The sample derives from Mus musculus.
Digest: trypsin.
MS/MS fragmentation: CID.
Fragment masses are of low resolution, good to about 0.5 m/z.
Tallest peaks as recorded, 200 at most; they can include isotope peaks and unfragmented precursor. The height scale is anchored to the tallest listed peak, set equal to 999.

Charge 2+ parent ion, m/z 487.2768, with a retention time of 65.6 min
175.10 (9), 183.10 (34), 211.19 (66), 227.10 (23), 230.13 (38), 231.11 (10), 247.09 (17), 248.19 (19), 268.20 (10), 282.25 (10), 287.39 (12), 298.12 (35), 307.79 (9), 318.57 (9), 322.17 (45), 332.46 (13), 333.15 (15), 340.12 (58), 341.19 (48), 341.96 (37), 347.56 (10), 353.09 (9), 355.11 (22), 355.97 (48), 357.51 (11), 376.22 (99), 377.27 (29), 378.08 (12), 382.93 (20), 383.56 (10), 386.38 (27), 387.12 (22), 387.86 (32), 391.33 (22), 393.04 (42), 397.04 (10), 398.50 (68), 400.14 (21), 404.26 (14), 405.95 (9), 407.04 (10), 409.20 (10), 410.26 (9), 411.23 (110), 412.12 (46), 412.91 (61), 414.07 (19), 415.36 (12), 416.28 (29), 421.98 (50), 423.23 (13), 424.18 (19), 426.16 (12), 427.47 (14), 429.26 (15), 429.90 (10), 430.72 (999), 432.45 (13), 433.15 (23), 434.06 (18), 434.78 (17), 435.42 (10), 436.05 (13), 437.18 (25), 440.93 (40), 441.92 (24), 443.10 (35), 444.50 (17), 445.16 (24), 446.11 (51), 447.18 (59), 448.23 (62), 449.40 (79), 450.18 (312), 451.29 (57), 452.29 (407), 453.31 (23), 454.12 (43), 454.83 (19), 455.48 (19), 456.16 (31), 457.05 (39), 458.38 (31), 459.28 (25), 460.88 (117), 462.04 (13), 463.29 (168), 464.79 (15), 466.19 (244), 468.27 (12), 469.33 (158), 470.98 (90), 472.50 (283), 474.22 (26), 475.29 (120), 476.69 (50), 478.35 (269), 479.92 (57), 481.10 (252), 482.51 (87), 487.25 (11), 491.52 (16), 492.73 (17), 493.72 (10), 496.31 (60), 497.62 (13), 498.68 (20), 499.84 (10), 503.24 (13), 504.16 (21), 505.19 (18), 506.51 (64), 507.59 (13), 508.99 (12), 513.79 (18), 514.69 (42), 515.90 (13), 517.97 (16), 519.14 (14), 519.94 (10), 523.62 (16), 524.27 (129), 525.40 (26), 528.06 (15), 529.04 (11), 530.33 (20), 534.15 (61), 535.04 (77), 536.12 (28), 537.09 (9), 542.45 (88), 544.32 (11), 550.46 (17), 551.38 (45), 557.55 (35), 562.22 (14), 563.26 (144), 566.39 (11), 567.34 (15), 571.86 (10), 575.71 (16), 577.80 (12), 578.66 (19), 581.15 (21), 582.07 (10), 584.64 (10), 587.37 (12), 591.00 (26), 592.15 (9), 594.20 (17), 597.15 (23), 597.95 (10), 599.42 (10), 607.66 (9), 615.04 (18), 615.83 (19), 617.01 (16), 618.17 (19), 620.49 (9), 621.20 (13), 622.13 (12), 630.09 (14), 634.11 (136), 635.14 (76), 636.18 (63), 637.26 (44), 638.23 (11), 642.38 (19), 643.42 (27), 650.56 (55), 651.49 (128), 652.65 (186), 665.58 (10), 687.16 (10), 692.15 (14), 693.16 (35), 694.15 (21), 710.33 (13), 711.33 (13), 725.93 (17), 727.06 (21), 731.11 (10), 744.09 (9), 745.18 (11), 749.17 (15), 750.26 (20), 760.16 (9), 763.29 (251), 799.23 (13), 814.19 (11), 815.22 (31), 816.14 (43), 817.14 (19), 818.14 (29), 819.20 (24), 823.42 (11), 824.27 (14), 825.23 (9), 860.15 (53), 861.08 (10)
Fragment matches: 450.18 = y4 | 563.26 = y5 | 763.29 = y7 | 430.72 = y8(2+) | 211.19 = b2 | 340.12 = b3 | 411.23 = b4 | 524.27 = b5 | 376.22 = y3-NH3 | 183.10 = a2 | 634.11 = y6 or b7-H2O | 478.35 = prec-H2O(2+) | 377.27 = y3-NH3 13C | 451.29 = y4 13C | 525.40 = b5 13C
Candidates, best first: {"LPEAIGAFR": "99%"}
Mods: none
Chemical formula: C45H72N12O12
Monoisotopic mass: 972.5393 Da
Precursor error: -0.2 ppm
Share of listed intensity explained: 30%
Cleavages seen: 5 of 8
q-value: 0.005
Protein's organism: Mus musculus
Order not fixed by the main ion series: G6-R9